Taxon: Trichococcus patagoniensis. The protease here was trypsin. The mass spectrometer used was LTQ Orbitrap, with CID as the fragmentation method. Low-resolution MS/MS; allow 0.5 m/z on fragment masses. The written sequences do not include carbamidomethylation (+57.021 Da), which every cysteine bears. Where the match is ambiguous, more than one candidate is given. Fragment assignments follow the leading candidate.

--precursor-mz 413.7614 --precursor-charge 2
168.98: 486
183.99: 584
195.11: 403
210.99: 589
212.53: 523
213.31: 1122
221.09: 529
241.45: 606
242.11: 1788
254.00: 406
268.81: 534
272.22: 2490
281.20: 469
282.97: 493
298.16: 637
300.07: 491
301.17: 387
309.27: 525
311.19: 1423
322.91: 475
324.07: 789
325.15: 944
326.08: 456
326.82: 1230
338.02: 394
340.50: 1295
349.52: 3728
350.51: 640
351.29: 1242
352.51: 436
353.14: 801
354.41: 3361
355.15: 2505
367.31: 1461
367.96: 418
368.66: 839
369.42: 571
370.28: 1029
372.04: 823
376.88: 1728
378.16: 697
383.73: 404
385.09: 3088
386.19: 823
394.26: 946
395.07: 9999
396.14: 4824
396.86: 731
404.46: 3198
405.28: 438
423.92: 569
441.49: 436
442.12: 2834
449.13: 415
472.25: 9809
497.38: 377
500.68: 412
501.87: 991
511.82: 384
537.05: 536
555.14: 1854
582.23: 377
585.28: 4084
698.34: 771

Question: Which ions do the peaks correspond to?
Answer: 272.22 = y2 +PR, 385.09 = y3 +I, 472.25 = y4 +S, 585.28 = y5 +L, 698.34 = y6 +I, 349.52 = y6²⁺, 242.11 = b3 +GAI, 355.15 = b4 +L, 442.12 = b5 +S, 555.14 = b6 +I, 367.31 = y3-H2O, 404.46 = p-H2O²⁺, 386.19 = y3 13C

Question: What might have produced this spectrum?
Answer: GAILSIPR, probability 99%

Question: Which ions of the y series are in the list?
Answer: y2, y3, y4, y5 and y6.

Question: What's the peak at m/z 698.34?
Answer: Ion: y6. m/z: 698.34. Corresponds to the last 6 residues (ILSIPR), charge 1+.

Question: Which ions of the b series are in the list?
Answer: b3, b4, b5 and b6.

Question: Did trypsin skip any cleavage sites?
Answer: None present.